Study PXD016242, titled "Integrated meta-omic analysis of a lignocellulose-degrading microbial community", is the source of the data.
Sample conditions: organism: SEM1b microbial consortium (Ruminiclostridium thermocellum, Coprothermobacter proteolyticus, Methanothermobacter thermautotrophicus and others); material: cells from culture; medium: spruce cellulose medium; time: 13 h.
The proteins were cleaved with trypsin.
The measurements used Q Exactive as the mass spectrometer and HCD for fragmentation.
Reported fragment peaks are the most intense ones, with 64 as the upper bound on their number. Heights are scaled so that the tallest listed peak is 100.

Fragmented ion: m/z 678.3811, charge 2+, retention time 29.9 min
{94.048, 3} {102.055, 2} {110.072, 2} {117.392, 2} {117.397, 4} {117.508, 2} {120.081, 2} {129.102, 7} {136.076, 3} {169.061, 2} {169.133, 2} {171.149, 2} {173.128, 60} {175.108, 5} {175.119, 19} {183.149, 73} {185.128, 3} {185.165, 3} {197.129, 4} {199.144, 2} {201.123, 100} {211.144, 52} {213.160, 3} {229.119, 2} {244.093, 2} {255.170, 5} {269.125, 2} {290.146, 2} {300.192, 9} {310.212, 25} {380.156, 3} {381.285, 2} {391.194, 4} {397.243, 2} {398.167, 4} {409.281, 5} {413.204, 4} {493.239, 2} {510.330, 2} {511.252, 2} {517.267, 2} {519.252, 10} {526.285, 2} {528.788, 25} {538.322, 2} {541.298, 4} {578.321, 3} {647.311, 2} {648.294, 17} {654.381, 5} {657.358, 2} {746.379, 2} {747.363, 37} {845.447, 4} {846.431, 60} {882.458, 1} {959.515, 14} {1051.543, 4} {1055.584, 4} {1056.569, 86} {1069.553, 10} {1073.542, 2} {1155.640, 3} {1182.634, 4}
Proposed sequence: SLVPIVVEQTN[+0.9840]R [confident, 99%]
Calculated monoisotopic mass: 1354.7456 Da
Mass error: +1.5 ppm
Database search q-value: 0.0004
Residues whose order the peaks leave open: S1-L2
Peak identities:
{94.048, 3} [?] {102.055, 2} [immonium E] {110.072, 2} [?] {117.392, 2} [?] {117.397, 4} [?] {117.508, 2} [?] {120.081, 2} [?] {129.102, 7} [?] {136.076, 3} [?] {169.061, 2} [?] {169.133, 2} [int VP-CO] {171.149, 2} [int VV-CO] {173.128, 60} [a2] {175.108, 5} [?] {175.119, 19} [y1] {183.149, 73} [int PI-CO] {185.128, 3} [?] {185.165, 3} [int LV-CO] {197.129, 4} [int VP] {199.144, 2} [int VV] {201.123, 100} [b2] {211.144, 52} [int PI] {213.160, 3} [int LV] {229.119, 2} [int VE] {244.093, 2} [?] {255.170, 5} [?] {269.125, 2} [?] {290.146, 2} [y2] {300.192, 9} [b3] {310.212, 25} [int LVP] {380.156, 3} [?] {381.285, 2} [?] {391.194, 4} [y3] {397.243, 2} [b4] {398.167, 4} [?] {409.281, 5} [int VPIV] {413.204, 4} [?] {493.239, 2} [?] {510.330, 2} [b5] {511.252, 2} [?] {517.267, 2} [?] {519.252, 10} [y4] {526.285, 2} [?] {528.788, 25} [y9(2+)] {538.322, 2} [int PIVVE] {541.298, 4} [?] {578.321, 3} [y10(2+)] {647.311, 2} [?] {648.294, 17} [y5] {654.381, 5} [?] {657.358, 2} [?] {746.379, 2} [?] {747.363, 37} [y6] {845.447, 4} [?] {846.431, 60} [y7] {882.458, 1} [?] {959.515, 14} [y8] {1051.543, 4} [?] {1055.584, 4} [?] {1056.569, 86} [y9] {1069.553, 10} [?] {1073.542, 2} [?] {1155.640, 3} [y10] {1182.634, 4} [?]